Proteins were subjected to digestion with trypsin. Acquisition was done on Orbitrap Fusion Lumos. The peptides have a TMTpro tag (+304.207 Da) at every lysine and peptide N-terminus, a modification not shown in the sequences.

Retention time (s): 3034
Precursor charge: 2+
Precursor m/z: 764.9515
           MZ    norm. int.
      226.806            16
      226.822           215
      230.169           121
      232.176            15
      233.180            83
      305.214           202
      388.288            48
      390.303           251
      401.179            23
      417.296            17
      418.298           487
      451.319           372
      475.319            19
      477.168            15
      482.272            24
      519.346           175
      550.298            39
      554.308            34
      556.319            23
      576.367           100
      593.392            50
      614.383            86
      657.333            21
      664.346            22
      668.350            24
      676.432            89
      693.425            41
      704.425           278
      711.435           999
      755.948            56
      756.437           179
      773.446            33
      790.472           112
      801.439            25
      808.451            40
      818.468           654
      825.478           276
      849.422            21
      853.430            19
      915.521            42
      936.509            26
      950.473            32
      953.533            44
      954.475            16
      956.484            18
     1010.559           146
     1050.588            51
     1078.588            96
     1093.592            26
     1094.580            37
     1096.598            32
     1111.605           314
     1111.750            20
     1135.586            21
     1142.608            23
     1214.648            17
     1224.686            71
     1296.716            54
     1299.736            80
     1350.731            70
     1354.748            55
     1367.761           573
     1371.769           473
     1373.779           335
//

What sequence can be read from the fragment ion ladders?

The 2+ precursor ion, m/z 764.9515, has neutral mass 1527.888 Da.

The y-ion series, read from the C-terminus, with a start of 19.018 (water plus a proton):
y1 451.319: +432.301 = K(+304.21)
y2 614.383: +163.064 = Y
y3 711.435: +97.052 = P
y4 825.478: +114.043 = N
y5 953.533: +128.055 = Q
y6 1010.559: +57.026 = G
y7 1111.605: +101.046 = T
Last y ion to whole peptide (MH+): 417.29 = L/I with the terminal +304.21

From the N-terminus, the b series, with one proton (1.007) as its origin:
b1 418.298: +417.291 = L/I with the terminal +304.21
b2 519.346: +101.048 = T
b3 576.367: +57.021 = G
b4 704.425: +128.058 = Q
b5 818.468: +114.043 = N
b6 915.521: +97.053 = P
b7 1078.588: +163.067 = Y
Whole peptide (MH+, less water) minus the last b ion: 432.30 = K(+304.21)

The peptide assignment is ITGQNPYK, for which the calculated mass is 1527.891 Da. The ladders do not distinguish L from I.

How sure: secure, 99%
Peak annotations: 451.319 y1; 614.383 y2; 711.435 y3; 825.478 y4; 953.533 y5; 1010.559 y6; 1111.605 y7; 418.298 b1; 519.346 b2; 576.367 b3; 704.425 b4; 818.468 b5; 915.521 b6; 1078.588 b7; 693.425 y3-H2O; 808.451 y4-NH3; 936.509 y5-NH3; 1093.592 y7-H2O; 1094.580 y7-NH3; 801.439 b5-NH3; 390.303 a1; 676.432 a4; 790.472 a5; 1050.588 a7; 755.948 p-H2O(2+); 756.437 p-NH3(2+); 401.179 internal TGQN; 305.214 cleaved tag